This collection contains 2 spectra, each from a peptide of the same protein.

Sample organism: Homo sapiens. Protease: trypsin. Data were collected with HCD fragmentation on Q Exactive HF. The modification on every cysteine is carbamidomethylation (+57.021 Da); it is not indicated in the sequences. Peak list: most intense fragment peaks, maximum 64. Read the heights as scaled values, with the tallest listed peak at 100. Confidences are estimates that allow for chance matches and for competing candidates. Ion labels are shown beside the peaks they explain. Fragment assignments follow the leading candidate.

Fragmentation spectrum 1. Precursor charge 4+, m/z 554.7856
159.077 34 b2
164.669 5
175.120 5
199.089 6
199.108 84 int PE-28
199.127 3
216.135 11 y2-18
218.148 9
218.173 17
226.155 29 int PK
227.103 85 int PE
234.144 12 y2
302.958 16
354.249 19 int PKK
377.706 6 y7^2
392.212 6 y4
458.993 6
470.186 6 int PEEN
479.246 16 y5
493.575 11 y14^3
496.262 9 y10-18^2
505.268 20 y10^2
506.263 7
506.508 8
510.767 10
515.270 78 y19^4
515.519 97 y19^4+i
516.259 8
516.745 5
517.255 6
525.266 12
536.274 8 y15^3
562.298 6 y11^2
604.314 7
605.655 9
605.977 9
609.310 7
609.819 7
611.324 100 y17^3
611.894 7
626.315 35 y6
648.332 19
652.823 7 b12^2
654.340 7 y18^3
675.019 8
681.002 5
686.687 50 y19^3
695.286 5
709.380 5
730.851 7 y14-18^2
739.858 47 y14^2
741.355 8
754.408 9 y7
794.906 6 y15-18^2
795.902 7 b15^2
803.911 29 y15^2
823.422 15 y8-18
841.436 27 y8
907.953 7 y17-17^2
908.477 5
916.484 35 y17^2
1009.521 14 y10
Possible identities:
- SAPEPKKPEENPASKFSSASK (prob. 99%)

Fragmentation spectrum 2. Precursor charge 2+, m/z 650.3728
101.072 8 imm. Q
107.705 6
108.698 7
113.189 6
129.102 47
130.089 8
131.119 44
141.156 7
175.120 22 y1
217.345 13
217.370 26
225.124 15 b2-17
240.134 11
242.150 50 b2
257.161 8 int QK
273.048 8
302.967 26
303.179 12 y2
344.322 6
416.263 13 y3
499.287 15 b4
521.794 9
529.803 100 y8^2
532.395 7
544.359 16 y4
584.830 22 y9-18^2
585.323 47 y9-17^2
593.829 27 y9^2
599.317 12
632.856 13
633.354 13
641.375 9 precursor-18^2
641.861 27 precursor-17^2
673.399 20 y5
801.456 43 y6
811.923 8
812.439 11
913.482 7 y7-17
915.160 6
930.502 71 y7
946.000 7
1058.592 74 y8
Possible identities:
- LQKEQEKLQR (prob. 99%)

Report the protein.
Eukaryotic translation initiation factor 4B (EIF4B, P23588).

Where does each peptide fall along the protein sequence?
LQKEQEKLQR (380-389), SAPEPKKPEENPASKFSSASK (572-592).

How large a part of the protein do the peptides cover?
Coverage: 31 of 611 residues, 5%.